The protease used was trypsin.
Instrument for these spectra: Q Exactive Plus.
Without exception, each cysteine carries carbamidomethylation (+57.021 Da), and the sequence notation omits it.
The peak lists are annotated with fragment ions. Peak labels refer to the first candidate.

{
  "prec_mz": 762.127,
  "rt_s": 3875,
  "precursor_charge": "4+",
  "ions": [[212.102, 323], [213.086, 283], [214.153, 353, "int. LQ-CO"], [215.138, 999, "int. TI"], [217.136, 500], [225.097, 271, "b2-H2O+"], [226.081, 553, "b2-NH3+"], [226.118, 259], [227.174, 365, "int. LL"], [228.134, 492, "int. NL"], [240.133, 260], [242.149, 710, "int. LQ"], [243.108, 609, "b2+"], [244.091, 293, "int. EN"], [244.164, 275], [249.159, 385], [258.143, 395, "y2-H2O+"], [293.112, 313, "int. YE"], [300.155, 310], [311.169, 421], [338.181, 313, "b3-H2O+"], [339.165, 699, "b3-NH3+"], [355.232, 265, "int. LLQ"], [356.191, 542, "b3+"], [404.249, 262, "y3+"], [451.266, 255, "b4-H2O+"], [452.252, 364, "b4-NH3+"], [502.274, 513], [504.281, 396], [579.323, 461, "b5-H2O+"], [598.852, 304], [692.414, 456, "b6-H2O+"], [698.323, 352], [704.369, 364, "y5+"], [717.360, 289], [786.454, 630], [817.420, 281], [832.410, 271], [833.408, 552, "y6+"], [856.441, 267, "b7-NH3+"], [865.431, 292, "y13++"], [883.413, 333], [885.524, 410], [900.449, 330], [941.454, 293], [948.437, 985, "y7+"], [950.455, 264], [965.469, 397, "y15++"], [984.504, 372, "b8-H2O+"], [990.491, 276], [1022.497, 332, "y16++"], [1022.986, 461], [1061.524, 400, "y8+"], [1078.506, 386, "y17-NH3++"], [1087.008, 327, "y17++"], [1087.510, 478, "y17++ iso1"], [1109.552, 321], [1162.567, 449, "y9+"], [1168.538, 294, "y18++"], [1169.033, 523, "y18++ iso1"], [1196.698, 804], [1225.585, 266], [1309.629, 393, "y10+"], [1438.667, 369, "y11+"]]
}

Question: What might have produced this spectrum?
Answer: QNLLQLYENAEYKEFTIDENWKEK
Chance of being right: 0.99

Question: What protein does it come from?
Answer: Letm1 RBD domain-containing protein (PHATRDRAFT_47193, B7G2T6), residues 640 to 663.